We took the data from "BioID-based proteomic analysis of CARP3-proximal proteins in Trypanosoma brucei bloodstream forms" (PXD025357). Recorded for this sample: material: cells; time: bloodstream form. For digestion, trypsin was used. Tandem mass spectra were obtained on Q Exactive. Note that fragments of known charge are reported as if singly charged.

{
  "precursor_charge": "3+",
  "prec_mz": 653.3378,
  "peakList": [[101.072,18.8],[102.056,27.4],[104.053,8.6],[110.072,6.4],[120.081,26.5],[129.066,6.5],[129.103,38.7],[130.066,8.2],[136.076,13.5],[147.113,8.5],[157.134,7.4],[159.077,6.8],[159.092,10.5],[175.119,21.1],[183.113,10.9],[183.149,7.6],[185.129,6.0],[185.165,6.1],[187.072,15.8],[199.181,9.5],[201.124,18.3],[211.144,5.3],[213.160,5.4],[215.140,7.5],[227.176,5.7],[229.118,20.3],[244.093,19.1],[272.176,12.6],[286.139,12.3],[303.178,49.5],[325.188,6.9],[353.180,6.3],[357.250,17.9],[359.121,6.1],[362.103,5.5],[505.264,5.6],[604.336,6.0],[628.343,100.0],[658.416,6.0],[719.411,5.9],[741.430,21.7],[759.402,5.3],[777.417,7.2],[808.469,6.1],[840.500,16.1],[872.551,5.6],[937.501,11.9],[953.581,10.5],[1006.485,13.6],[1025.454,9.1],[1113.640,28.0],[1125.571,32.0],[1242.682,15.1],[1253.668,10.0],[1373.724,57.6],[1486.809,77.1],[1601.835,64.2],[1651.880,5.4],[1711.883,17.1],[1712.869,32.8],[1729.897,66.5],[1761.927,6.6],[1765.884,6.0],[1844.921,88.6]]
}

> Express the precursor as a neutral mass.
Subtract 1.00728 from the m/z and multiply the result by 3: 1956.992 Da.

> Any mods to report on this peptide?
Negative.

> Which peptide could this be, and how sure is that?
LDQDIMELRDELQIAR (confident, 99%)

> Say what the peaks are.
101.072: immonium Q | 102.056: immonium E | 104.053: immonium M | 157.134: internal IA-CO | 175.119: y1 | 185.129: internal IA | 201.124: a2 | 229.118: b2 | 244.093: internal DQ | 359.121: internal DQD | 1113.640: y9 | 1242.682: y10 | 1373.724: y11 | 1486.809: y12 | 1601.835: y13 | 1711.883: y14-H2O | 1712.869: b14 | 1729.897: y14 | 1765.884: b15-H2O | 1844.921: y15

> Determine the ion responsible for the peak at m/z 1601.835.
m/z 1601.835 is identified as y13, representing the last 13 residues (DIMELRDELQIAR), charge 1+.

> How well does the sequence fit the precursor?
Since the calculated m/z is 653.3386, the error works out to -1.2 ppm.

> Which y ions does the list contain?
y1, y9, y10, y11, y12, y13, y14 and y15.

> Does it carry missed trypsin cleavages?
Missed after R9; count 1.